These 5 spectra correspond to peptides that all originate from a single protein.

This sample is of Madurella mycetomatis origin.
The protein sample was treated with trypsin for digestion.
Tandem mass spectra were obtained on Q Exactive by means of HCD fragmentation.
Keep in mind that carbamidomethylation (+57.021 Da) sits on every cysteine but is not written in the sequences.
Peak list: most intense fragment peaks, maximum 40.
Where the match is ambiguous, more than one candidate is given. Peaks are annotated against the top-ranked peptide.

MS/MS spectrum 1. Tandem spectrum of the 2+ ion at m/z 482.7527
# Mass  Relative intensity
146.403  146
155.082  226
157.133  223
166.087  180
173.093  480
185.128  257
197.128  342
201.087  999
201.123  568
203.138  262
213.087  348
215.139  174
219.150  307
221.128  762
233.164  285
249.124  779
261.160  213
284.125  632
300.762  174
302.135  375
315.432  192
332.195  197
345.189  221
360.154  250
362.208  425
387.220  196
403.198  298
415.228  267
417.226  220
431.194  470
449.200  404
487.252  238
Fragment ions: a2 173.093, y2-H2O 185.128, b2 201.087, y2 203.138, b3-H2O 284.125, b3 302.135, int. FLA 332.195, int. TFL 362.208, b4-H2O 431.194, b4 449.200
Candidate sequences: {"AETFLAEIA": "95%"}

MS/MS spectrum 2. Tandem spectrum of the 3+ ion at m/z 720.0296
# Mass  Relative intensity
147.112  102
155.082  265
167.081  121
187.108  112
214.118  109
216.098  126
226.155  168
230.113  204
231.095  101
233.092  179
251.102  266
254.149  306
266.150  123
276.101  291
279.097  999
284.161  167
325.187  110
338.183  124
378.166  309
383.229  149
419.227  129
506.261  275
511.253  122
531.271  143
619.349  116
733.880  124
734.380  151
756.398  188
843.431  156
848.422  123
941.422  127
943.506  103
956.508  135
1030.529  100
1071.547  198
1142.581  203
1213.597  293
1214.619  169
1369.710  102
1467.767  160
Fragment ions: y1 147.112, int. PG 155.082, int. VN 214.118, int. NT 216.098, a2 251.102, int. PGV 254.149, b2 279.097, int. PGVA 325.187, int. LSH 338.183, b3 378.166, y4 419.227, y5 506.261, int. PGVAAD 511.253, y6 619.349, y15^2 733.880, y15^2 iso1 734.380, y7 756.398, y8 843.431, y9 956.508, y10 1071.547, y11 1142.581, y12 1213.597, y14 1369.710
Candidate sequences: {"YDVVNTPGVAADLSHISSNAK": "99%"}

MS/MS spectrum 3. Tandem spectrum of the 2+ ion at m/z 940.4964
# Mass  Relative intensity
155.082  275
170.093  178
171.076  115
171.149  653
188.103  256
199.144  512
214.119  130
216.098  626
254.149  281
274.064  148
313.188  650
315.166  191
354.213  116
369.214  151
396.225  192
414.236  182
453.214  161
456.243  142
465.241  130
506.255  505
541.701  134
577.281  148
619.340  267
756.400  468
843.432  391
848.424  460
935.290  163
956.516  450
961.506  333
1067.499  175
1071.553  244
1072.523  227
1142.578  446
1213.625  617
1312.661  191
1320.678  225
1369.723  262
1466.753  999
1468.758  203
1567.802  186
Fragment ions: int. PG 155.082, a2 171.149, int. NT-CO 188.103, b2 199.144, int. VN 214.119, int. NT 216.098, int. PGV 254.149, b3 313.188, y3-NH3 315.166, b4-H2O 396.225, b4 414.236, y5 506.255, y6 619.340, y7 756.400, y8 843.432, y9 956.516, y10 1071.553, y11 1142.578, y12 1213.625, y13 1312.661, y14 1369.723, y15 1466.753, y16 1567.802
Candidate sequences: {"VVNTPGVAADLSHISSNAK": "99%"}

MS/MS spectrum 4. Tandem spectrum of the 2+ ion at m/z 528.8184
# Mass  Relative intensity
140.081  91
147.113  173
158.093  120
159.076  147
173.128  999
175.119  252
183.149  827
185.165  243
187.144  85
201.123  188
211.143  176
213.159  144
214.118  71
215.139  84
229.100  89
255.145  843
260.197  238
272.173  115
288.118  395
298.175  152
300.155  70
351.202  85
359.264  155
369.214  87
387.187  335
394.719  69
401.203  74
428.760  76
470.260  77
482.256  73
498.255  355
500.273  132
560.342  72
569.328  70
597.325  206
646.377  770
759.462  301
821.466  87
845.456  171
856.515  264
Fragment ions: y1 147.113, a2 173.128, b2 201.123, y2 260.197, int. SAE 288.118, b3 298.175, int. AEV 300.155, y3 359.264, int. PISA 369.214, int. SAEV 387.187, int. ISAE 401.203, y8^2 428.760, int. PISAE 498.255, b6 569.328, int. PISAEV 597.325, y6 646.377, y7 759.462, y8 856.515
Candidate sequences: {"TVPISAEVLK": "99%"}

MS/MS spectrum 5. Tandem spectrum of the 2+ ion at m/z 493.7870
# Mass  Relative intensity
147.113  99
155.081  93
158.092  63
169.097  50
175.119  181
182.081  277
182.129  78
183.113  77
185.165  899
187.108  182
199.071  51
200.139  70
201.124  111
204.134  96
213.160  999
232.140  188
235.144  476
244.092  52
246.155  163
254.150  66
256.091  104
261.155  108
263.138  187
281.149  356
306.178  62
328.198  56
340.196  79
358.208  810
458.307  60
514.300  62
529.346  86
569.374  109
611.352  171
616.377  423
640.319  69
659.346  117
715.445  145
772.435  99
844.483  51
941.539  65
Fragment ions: y1 147.113, y2-NH3 187.108, y2 204.134, a2 235.144, int. PGV 254.150, y3 261.155, b2 263.138, y7^2 306.178, y4-H2O 340.196, y4 358.208, y6 514.300, y7 611.352
Candidate sequences: {"VYLPGVPGGK": "99%"}

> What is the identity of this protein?
Malate dehydrogenase (MMYC01_208762, A0A175VPT8).

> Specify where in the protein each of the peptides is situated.
YDVVNTPGVAADLSHISSNAK (33-53), VVNTPGVAADLSHISSNAK (35-53), TVPISAEVLK (125-134), AETFLAEIA (155-163), VYLPGVPGGK (257-266).

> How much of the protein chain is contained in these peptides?
Out of 330 residues, 50; that is 15%.